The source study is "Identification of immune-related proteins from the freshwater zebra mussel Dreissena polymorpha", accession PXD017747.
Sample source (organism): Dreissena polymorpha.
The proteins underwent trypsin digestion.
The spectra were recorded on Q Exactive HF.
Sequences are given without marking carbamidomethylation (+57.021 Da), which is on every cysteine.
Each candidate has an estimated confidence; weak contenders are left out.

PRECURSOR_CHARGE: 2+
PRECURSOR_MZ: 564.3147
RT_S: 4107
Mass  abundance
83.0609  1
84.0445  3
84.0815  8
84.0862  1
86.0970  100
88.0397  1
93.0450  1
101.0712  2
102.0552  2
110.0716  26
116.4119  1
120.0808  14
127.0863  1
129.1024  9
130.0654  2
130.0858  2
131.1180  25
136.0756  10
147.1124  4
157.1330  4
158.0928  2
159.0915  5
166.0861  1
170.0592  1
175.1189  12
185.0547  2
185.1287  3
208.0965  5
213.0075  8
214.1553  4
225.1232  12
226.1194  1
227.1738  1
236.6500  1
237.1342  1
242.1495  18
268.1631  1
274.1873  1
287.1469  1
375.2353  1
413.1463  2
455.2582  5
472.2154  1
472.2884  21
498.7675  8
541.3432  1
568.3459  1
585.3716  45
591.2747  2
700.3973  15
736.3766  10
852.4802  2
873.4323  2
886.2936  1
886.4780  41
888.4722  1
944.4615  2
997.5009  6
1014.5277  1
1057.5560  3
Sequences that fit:
  IQWDLPTVR (high, 99%)
PTMs: none; Calculated monoisotopic mass: 1126.6135 Da; Bonds covered: 8 of 8; Observed mass: 1126.615 Da; Stretches of unproven order: none
Peak labels:
175.1189,y1
274.1873,y2
375.2353,y3
472.2884,y4
236.6500,y4 2+
585.3716,y5
700.3973,y6
886.4780,y7
1014.5277,y8
242.1495,b2
158.0928,y1-NH3
455.2582,y4-NH3
568.3459,y5-NH3
997.5009,y8-NH3
498.7675,y8-H2O 2+
225.1232,b2-NH3
214.1553,a2
84.0445,Imm-Q-NH3
86.0970,Imm-L/I
88.0397,Imm-D
101.0712,Imm-Q
159.0915,Imm-W